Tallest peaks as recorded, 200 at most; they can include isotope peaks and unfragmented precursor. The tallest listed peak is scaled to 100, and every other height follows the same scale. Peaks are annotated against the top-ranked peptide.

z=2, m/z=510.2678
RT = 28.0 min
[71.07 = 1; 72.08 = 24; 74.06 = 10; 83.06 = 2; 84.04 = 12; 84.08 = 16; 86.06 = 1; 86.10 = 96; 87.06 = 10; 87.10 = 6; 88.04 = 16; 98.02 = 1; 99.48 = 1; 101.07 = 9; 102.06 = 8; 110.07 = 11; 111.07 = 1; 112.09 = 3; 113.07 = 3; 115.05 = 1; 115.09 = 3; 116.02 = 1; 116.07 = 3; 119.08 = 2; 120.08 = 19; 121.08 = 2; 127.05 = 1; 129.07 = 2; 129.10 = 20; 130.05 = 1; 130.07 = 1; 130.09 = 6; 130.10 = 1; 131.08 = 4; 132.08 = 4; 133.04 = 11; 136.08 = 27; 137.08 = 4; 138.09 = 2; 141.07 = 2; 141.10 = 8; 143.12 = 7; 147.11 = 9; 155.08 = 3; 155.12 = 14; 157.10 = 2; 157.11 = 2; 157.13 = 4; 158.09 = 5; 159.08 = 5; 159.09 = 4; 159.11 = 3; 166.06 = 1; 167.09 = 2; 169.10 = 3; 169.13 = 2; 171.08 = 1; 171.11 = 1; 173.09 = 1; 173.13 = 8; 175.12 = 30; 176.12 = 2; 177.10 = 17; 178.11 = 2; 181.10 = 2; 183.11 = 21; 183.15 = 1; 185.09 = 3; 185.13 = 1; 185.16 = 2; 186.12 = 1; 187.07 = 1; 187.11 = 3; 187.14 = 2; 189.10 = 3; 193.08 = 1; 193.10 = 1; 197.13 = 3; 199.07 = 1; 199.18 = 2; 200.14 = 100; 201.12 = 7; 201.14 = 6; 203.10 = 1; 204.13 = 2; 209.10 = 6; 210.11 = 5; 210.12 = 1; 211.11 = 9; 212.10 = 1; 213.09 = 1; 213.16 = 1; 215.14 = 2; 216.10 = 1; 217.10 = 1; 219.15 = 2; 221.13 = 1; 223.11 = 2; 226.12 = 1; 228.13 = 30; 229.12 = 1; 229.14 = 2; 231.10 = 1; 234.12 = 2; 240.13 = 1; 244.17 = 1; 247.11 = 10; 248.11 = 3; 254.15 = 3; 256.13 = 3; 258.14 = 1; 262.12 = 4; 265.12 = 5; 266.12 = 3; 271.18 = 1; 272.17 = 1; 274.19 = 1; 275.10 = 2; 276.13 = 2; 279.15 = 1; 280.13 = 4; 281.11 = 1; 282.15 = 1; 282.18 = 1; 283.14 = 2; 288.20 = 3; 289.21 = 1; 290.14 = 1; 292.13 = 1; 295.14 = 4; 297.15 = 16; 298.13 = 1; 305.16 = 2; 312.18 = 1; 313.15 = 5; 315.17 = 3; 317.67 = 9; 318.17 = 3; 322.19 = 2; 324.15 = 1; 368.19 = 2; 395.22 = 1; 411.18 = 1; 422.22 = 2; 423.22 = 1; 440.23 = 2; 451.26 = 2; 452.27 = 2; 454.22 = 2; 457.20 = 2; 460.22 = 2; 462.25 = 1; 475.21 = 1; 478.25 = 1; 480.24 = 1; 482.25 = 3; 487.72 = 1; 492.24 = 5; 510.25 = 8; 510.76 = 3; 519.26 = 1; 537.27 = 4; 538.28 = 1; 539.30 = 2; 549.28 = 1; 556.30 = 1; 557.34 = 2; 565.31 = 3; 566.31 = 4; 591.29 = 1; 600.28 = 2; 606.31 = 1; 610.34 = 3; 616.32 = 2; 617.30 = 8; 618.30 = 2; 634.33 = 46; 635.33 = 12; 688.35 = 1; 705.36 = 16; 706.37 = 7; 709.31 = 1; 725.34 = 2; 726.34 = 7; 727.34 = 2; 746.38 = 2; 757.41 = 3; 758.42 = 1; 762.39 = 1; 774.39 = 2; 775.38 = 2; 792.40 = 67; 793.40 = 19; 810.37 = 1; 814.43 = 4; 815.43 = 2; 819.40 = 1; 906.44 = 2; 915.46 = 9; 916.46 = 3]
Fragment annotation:
175.12: y1 +R
322.19: y2 +F
537.27: y4 +SQ
634.33: y5 +P
317.67: y5²⁺
705.36: y6 +A
792.40: y7 +S
228.13: b2 +NL
315.17: b3 +S
157.11: y1-H2O
158.09: y1-NH3
305.16: y2-NH3
519.26: y4-H2O
616.32: y5-H2O
617.30: y5-NH3
688.35: y6-NH3
774.39: y7-H2O
775.38: y7-NH3
210.12: b2-H2O
211.11: b2-NH3
297.15: b3-H2O
368.19: b4-H2O
87.06: a1
200.14: a2
131.08: int(SA-CO)
141.07: int(SA-H2O)
141.10: int(AP-CO)
157.10: int(PS-CO)
159.08: int(SA)
169.10: int(AP)
173.13: int(LS-CO)
183.11: int(LS-H2O)
185.09: int(PS)
201.12: int(LS)
216.10: int(SQ)
256.13: int(SAP)
276.13: int(QF)
295.14: int(PSQ-H2O)
313.15: int(PSQ)
460.22: int(PSQF)
84.04: imm Q-NH3
86.10: imm L/I
101.07: imm Q
112.09: imm R-NH3
120.08: imm F
87.10: imm L/I M+1
121.08: imm F M+1
176.12: y1 M+1
201.14: a2 M+1
229.14: b2 M+1
318.17: y5²⁺ M+1
538.28: y4 M+1
618.30: y5-NH3 M+1
635.33: y5 M+1
706.37: y6 M+1
793.40: y7 M+1
Peptide: NLSAPSQFR (very strong)
Chemical formula: C44H70N14O14; Theoretical neutral mass: 1018.5196 Da; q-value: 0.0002; Protein match: inositol-3-phosphate synthase (PHATRDRAFT_45120, B7FWI9); Residues: 343-351; Order not fixed by the main ion series: N1-L2, S6-Q7

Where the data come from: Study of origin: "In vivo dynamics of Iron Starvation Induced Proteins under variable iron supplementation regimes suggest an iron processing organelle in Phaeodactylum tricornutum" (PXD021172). The specimen is from Phaeodactylum tricornutum. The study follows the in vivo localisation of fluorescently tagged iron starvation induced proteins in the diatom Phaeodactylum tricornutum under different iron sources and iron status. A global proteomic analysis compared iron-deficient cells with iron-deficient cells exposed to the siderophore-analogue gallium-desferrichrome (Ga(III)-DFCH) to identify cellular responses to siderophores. Sample details: material: cells. The protease used was trypsin. Acquired on Q Exactive Plus.